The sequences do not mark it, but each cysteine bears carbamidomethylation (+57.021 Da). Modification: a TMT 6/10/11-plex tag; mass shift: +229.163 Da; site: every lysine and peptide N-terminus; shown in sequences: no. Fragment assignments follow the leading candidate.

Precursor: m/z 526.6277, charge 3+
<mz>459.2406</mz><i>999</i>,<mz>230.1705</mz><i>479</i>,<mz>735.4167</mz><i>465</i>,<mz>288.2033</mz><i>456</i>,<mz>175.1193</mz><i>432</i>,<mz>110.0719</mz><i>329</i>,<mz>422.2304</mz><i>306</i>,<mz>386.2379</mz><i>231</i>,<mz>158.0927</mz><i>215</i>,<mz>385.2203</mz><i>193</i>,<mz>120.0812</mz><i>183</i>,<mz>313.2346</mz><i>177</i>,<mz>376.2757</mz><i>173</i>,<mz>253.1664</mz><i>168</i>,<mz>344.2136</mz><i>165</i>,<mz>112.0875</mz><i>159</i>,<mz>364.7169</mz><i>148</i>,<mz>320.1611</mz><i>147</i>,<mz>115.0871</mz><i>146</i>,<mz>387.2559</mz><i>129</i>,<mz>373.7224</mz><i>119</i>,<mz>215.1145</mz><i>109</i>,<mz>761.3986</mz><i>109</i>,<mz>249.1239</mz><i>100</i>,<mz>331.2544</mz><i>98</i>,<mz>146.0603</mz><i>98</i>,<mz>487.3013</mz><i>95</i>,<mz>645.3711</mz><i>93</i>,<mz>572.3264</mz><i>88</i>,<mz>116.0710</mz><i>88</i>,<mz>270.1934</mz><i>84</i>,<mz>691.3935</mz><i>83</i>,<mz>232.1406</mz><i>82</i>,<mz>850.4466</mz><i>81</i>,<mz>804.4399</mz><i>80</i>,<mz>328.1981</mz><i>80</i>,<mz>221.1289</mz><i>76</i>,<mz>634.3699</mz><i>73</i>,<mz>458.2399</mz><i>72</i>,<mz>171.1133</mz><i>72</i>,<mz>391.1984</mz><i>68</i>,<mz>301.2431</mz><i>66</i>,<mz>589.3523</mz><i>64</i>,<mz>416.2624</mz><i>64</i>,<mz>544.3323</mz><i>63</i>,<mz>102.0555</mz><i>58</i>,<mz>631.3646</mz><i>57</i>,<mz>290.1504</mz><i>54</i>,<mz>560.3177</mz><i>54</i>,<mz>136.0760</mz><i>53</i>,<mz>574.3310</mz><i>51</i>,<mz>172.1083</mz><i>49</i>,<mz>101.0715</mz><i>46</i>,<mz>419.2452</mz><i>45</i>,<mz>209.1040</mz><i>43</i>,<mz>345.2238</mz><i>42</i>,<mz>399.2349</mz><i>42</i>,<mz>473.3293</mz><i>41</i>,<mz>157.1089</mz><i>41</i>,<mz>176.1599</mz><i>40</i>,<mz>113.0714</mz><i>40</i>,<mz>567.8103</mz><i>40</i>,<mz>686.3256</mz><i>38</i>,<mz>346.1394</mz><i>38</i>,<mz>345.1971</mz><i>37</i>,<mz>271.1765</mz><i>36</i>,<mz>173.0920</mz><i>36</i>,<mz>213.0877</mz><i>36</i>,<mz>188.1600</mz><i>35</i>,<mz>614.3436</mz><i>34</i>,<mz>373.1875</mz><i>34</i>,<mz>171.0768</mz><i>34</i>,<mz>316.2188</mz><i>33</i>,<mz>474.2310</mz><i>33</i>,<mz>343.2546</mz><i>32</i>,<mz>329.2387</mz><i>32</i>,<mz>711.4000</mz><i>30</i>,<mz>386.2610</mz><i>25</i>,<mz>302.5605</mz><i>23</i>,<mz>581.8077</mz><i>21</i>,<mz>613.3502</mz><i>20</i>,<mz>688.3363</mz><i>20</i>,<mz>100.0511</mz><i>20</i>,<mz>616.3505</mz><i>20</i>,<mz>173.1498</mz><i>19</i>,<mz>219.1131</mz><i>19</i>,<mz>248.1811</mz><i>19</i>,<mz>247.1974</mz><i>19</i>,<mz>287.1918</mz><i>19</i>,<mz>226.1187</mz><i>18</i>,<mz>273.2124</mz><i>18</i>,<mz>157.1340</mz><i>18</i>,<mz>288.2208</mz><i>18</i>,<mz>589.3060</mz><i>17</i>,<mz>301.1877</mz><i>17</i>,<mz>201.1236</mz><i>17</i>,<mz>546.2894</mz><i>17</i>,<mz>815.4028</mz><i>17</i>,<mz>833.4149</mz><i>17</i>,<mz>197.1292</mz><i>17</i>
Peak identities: 175.1193 [y1 +R]; 232.1406 [y2 +G]; 345.2238 [y3 +L]; 416.2624 [y4 +A]; 487.3013 [y5 +A]; 634.3699 [y6 +F]; 735.4167 [y7 +T]; 850.4466 [y8 +D]; 560.3177 [y10^2+ +LR]; 344.2136 [b1 +N]; 459.2406 [b2 +D]; 572.3264 [b3 +L]; 364.7169 [b4^2+ +R]; 422.2304 [b5^2+ +D]; 546.2894 [b7^2+ +TF]; 581.8077 [b8^2+ +A]; 157.1089 [y1-H2O]; 158.0927 [y1-NH3]; 215.1145 [y2-NH3]; 328.1981 [y3-NH3]; 399.2349 [y4-NH3]; 833.4149 [y8-NH3]; 711.4000 [b4-NH3]; 316.2188 [a1]; 544.3323 [a3]; 171.1133 [internal-LG]; 219.1131 [internal-FA]; 221.1289 [internal-TF-CO]; 249.1239 [internal-TF]; 270.1934 [internal-LR]; 290.1504 [internal-FAA]; 320.1611 [internal-TFA]; 385.2203 [internal-DLR]; 391.1984 [internal-TFAA]; 112.0875 [immonium R-NH3]; 120.0812 [immonium F]; 230.1705 [cleaved tag]
Candidate: NDLRDTFAALGR (prob. 99%)
Modifications: only the fixed ones | Molecular formula: C65[13C]4H113N20[15N]O21 | Theoretical neutral mass: 1576.8524 Da | Error: +5.6 ppm | Backbone bonds with an ion: 11 of 11 | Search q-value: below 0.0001 | From protein: Myosin regulatory light chain 2, ventricular/cardiac muscle isoform (Myl2, P51667) | Residues: 47-58 | Species: Mus musculus | Precursor neutral mass: 1576.861 Da

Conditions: This one is from Mus musculus. Sample conditions: material: skeletal muscle. Protein digestion was performed with trypsin. For these measurements the instrument was Q Exactive HF.